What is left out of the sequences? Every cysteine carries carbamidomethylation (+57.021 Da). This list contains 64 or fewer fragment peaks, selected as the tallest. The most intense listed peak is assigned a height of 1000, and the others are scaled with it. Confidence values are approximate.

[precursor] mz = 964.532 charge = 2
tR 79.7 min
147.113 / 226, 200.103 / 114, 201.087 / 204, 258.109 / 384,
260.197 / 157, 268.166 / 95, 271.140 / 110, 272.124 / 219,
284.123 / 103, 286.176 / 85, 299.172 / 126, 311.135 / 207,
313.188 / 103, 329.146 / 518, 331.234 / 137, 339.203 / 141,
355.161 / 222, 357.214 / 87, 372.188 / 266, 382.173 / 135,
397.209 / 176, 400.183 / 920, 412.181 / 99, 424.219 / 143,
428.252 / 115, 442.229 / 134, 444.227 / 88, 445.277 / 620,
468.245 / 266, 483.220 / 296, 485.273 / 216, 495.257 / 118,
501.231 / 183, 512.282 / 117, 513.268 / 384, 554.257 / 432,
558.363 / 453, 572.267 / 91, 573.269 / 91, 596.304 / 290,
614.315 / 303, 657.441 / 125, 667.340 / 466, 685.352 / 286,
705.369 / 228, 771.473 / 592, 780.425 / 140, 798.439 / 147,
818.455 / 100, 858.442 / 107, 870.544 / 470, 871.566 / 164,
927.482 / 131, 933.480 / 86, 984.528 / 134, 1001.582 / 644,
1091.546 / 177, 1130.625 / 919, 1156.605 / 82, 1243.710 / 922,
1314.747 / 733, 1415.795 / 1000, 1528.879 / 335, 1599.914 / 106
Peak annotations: 147.113: y1+, 201.087: internal-AE, 258.109: b3+, 260.197: y2+, 268.166: internal-ALT-H2O, 272.124: internal-AEA, 286.176: internal-ALT, 299.172: internal-INA, 311.135: b4-H2O+, 313.188: internal-VNV, 329.146: b4+, 331.234: y3+, 357.214: internal-AALT, 372.188: a5+, 382.173: b5-H2O+, 400.183: b5+, 428.252: y4-NH3+, 444.227: internal-MVNV, 445.277: y4+, 485.273: a6+, 495.257: b6-H2O+, 513.268: b6+, 558.363: y5+, 596.304: b7-H2O+, 614.315: b7+, 667.340: b8-H2O+, 685.352: b8+, 771.473: y7+, 780.425: b9-H2O+, 798.439: b9+, 870.544: y8+, 927.482: b10+, 1001.582: y9+, 1130.625: y10+, 1243.710: y11+, 1314.747: y12+, 1415.795: y13+, 1528.879: y14+, 1599.914: y15+
Possible identities:
- GAEAALTALEMVNVINAIK, 99%
Mods: none | Matched intensity: 77% | Backbone bonds with an ion: 15 of 18 | Protein's organism: Photorhabdus laumondii | Residues whose order the peaks leave open: G1-E3, N13-V14

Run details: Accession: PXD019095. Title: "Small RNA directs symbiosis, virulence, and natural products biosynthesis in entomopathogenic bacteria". Derived from Photorhabdus laumondii. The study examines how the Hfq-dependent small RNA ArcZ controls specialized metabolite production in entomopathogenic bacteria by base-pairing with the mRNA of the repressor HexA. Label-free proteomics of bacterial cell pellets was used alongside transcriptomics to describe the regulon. The proteins had been digested by trypsin. Instrument used: Q Exactive.